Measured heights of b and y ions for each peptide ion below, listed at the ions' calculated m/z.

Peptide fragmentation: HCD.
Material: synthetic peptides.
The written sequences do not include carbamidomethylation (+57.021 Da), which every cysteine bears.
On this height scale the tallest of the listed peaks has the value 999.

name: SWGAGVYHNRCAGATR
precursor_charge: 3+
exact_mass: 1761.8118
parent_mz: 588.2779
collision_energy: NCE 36
mz_values: [159.092, 175.119, 274.119, 276.167, 331.140, 453.222, 475.262, 521.752, 603.283, 635.293, 652.817, 681.328, 716.847, 745.357, 838.397]
intensity_values: [38, 67, 87, 14, 32, 16, 14, 49, 117, 13, 13, 206, 131, 999, 12]
ion: ["imm. W", "y1", "b2", "y2", "b3", "y8^2+", "y5", "y9^2+", "y10^2+", "y6", "y11^2+", "y12^2+", "y13^2+", "y14^2+", "y15^2+"]

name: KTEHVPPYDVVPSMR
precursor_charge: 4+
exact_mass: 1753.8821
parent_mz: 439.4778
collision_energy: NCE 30
mz_values: [175.119, 245.626, 306.159, 346.690, 393.191, 395.216, 476.748, 490.244, 496.251, 534.261, 583.796, 589.313, 595.320, 692.373, 1067.516, 1166.584]
intensity_values: [105, 198, 21, 26, 121, 47, 30, 999, 36, 477, 91, 47, 265, 31, 169, 9]
ion: ["y1", "y4^2+", "y2", "b6^2+", "y3", "b7^2+", "b8^2+", "y4", "b4", "b9^2+", "b10^2+", "y5", "b5", "b6", "b9", "b10"]

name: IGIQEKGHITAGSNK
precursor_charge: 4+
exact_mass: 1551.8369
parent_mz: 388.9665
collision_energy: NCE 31
mz_values: [147.113, 171.113, 261.156, 338.189, 348.188, 405.209, 423.890, 432.240, 442.733, 461.584, 476.246, 480.592, 506.780, 571.302, 577.294, 635.331, 690.378, 827.437, 884.458]
intensity_values: [404, 374, 124, 57, 105, 285, 101, 173, 92, 170, 604, 575, 231, 340, 999, 397, 192, 70, 85]
ion: ["y1", "b2", "y2", "y10^3+", "y3", "y4", "y12^3+", "b8^2+", "y9^2+", "y13^3+", "y5", "y14^3+", "y10^2+", "y11^2+", "y6", "y12^2+", "y7", "y8", "y9"]

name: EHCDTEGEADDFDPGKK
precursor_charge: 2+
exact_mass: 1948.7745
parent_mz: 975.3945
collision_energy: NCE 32
mz_values: [147.113, 267.109, 275.208, 332.229, 427.139, 429.282, 542.166, 544.309, 630.209, 643.214, 691.377, 772.257, 806.404, 829.278, 910.873, 921.431, 958.321, 992.468, 1029.358, 1178.532, 1259.412, 1307.575, 1408.623, 1521.507, 1523.650, 1683.680]
intensity_values: [32, 312, 55, 40, 107, 999, 25, 23, 24, 39, 62, 46, 49, 35, 28, 25, 52, 58, 25, 95, 37, 49, 57, 117, 39, 63]
ion: ["y1", "b2", "y2", "y3", "b3", "y4", "b4", "y5", "b11^2+", "b5", "y6", "b6", "y7", "b7", "y16^2+", "y8", "b8", "y9", "b9", "y11", "b11", "y12", "y13", "b13", "y14", "y15"]

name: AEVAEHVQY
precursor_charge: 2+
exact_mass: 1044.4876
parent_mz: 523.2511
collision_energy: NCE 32
mz_values: [182.081, 201.087, 300.155, 310.140, 371.193, 423.211, 500.235, 546.267, 637.294, 675.310, 736.362, 746.347, 845.415, 864.421, 974.458]
intensity_values: [207, 999, 107, 36, 17, 12, 14, 156, 98, 91, 98, 312, 366, 62, 26]
ion: ["y1", "b2", "b3", "y2", "b4", "y7^2+", "b5", "y4", "b6", "y5", "b7", "y6", "y7", "b8", "y8"]

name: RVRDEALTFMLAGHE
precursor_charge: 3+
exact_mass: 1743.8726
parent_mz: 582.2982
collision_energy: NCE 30
mz_values: [148.060, 264.156, 285.119, 328.677, 342.141, 413.178, 420.738, 471.262, 526.262, 544.796, 610.316, 657.302, 666.858, 702.377, 727.385, 730.888, 799.417]
intensity_values: [411, 177, 235, 65, 121, 65, 34, 48, 57, 91, 267, 47, 360, 324, 54, 999, 81]
ion: ["y1", "b4^2+", "y2", "b5^2+", "y3", "y4", "b7^2+", "b8^2+", "y5", "b9^2+", "b10^2+", "y6", "b11^2+", "b12^2+", "b6", "b13^2+", "b14^2+"]

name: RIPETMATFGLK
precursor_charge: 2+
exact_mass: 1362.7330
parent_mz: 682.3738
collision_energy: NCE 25
mz_values: [147.113, 260.197, 270.192, 317.218, 450.734, 464.287, 496.288, 524.268, 547.781, 552.779, 565.334, 597.336, 609.321, 636.372, 728.376, 767.412, 799.413, 868.460, 900.461, 1047.529, 1094.555, 1104.551, 1207.639, 1217.635]
intensity_values: [708, 255, 220, 417, 163, 251, 313, 52, 133, 413, 153, 64, 61, 170, 104, 77, 229, 192, 334, 399, 327, 874, 154, 999]
ion: ["y1", "y2", "b2", "y3", "b8^2+", "y4", "b4", "b9^2+", "y10^2+", "b10^2+", "y5", "b5", "b11^2+", "y6", "b6", "y7", "b7", "y8", "b8", "b9", "y10", "b10", "y11", "b11"]

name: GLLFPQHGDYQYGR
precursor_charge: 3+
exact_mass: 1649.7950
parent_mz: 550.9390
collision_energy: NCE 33
mz_values: [171.113, 175.119, 232.140, 284.197, 395.204, 498.220, 523.262, 562.249, 610.776, 684.310, 686.326, 740.852, 801.353, 858.374, 995.433, 1123.492, 1220.544]
intensity_values: [236, 56, 45, 227, 62, 501, 70, 43, 999, 408, 146, 88, 66, 352, 343, 62, 64]
ion: ["b2", "y1", "y2", "b3", "y3", "y8^2+", "y4", "y9^2+", "y10^2+", "y11^2+", "y5", "y12^2+", "y6", "y7", "y8", "y9", "y10"]

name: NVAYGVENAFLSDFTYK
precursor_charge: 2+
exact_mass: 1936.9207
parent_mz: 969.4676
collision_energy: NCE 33
mz_values: [147.113, 214.119, 285.156, 310.176, 411.224, 505.241, 558.292, 673.319, 760.351, 873.435, 1020.504, 1091.541, 1205.584, 1433.695, 1490.716]
intensity_values: [173, 999, 646, 182, 115, 116, 211, 101, 334, 232, 200, 131, 139, 120, 225]
ion: ["y1", "b2", "b3", "y2", "y3", "b5", "y4", "y5", "y6", "y7", "y8", "y9", "y10", "y12", "y13"]

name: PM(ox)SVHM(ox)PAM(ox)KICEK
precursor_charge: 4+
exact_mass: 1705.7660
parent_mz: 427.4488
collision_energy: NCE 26
mz_values: [147.113, 245.095, 276.155, 284.631, 331.502, 332.127, 339.186, 358.149, 380.513, 412.704, 424.536, 426.200, 431.196, 436.186, 442.194, 448.222, 459.223, 488.233, 496.749, 537.245, 549.270, 568.255, 570.267, 638.796, 677.365, 715.290, 824.400, 895.438]
intensity_values: [123, 99, 21, 808, 107, 22, 23, 550, 48, 44, 20, 69, 189, 324, 93, 90, 19, 159, 999, 93, 252, 313, 170, 51, 106, 28, 58, 46]
ion: ["y1", "b2", "y2", "b5^2+", "y8^3+", "b3", "y5^2+", "b6^2+", "y9^3+", "y6^2+", "b11^3+", "y10^3+", "b4", "y3", "b8^2+", "y7^2+", "y11^3+", "y12^3+", "y8^2+", "y13^3+", "y4", "b5", "y9^2+", "y10^2+", "y5", "b6", "y6", "y7"]